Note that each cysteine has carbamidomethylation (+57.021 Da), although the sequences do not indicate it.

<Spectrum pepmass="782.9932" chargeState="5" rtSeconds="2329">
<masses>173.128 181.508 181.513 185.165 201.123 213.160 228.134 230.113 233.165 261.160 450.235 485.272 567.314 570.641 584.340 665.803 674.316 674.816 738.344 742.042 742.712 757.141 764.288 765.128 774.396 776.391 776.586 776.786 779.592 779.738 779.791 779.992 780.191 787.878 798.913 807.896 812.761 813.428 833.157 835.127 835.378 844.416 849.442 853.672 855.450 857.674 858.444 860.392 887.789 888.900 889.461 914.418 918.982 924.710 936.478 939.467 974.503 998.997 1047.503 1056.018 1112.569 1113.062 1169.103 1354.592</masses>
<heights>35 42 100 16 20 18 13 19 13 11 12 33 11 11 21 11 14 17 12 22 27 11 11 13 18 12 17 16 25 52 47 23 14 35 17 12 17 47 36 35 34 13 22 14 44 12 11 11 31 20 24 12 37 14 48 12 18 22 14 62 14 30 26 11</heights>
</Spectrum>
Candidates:
- TVGNIVTGNDM(+15.99)QTQVIINCGALACLHNLLM(+15.99)TNHKK, very likely, 90%
Mods: oxidation on M11 and oxidation on M30
Molecular formula: C163H276N50O53S4
Bonds covered: 11 of 34
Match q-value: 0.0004
Protein's organism: Chlamydomonas reinhardtii
Assignments:
774.396  y6
918.982  y16 2+
998.997  y17 2+
1056.018  y18 2+
1112.569  y19 2+
742.042  y19 3+
1169.103  y20 2+
779.738  y20 3+
812.761  y21 3+
855.450  y22 3+
201.123  b2
485.272  b5
584.340  b6
1047.503  y18-NH3 2+
567.314  b6-NH3
173.128  a2
779.592  precursor-NH3 5+
779.791  precursor-NH3 5+ 13C
779.992  precursor-NH3 5+ 13C2
780.191  precursor-NH3 5+ 13C3
1113.062  y19 2+ 13C

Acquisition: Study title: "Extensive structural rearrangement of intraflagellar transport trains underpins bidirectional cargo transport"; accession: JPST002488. The sample comes from Chlamydomonas reinhardtii. The sample: strain: CC-4422 (dhc1b-3, mt+); genotype: dhc1b-3 temperature-sensitive dynein-2 heavy chain mutant; material: cilia; treatment: 34 °C for 10 hours, in situ DSSO cross-linking; medium: Tris-acetate-phosphate (TAP); extract: DSSO cross-linked peptides, size exclusion chromatography fraction; fraction: SEC A4. Enzyme used for proteolysis: trypsin. Mass spectrometer used: Orbitrap Eclipse.